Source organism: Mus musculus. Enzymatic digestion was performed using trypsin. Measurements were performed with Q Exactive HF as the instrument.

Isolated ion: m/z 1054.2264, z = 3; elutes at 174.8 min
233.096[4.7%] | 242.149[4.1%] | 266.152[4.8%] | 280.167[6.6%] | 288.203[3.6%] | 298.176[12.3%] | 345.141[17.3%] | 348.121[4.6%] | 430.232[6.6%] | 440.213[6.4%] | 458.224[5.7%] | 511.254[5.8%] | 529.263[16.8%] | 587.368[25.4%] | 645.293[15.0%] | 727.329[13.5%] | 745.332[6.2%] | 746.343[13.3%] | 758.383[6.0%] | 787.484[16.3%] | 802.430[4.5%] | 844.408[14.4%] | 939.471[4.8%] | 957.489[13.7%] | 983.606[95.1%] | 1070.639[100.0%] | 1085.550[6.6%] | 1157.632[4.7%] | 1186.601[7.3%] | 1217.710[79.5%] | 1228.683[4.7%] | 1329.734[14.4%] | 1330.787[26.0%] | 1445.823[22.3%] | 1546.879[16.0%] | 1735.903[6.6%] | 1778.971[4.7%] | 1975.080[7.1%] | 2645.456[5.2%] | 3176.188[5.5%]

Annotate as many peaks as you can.
m/z 288.20: y2
m/z 587.37: y4
m/z 787.48: y6
m/z 983.61: y8
m/z 1070.64: y9
m/z 1217.71: y10
m/z 1330.79: y11
m/z 1445.82: y12
m/z 1546.88: y13
m/z 1778.97: y15
m/z 1975.08: y17
m/z 345.14: b4
m/z 458.22: b5
m/z 529.26: b6
m/z 745.33: b8
m/z 844.41: b9
m/z 957.49: b10
m/z 1085.55: b11
m/z 1186.60: b12
m/z 440.21: b5-H2O
m/z 511.25: b6-H2O
m/z 727.33: b8-H2O
m/z 939.47: b10-H2O
m/z 430.23: a5
m/z 233.10: internal TM
m/z 242.15: internal LQ
m/z 280.17: internal TPV-H2O
m/z 298.18: internal TPV
m/z 348.12: internal MTD
m/z 645.29: internal PVTMTD

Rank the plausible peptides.
SAADIASEVLQTPVTMTDLFSPVSIWLLR
Confidence in the match: firm
Next best: none close

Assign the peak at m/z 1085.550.
The ion at m/z 1085.550 is b11, corresponding to the first 11 residues (SAADIASEVLQ), charge 1+.